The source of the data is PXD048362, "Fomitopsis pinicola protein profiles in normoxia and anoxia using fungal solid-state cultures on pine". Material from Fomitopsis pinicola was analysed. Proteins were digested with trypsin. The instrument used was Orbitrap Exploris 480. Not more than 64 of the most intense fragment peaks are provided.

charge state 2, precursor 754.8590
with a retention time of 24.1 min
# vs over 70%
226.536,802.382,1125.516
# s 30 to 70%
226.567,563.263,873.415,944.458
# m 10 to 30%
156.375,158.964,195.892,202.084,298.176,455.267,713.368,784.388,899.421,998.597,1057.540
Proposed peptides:
  SNSYLAAPSSNQNR (confidence 0.90)
Mods: none
Precursor mass error: +1.3 ppm
Protein: PUM-HD domain-containing protein (FOMPIDRAFT_1023922, S8FPC6)
Precursor neutral mass: 1507.703 Da
Order not fixed by the main ion series: S1-N2, S3-Y4, P8-R14
What each peak is:
* 202.084 = b2
* 802.382 = y7
* 873.415 = y8
* 944.458 = y9
* 1057.540 = y10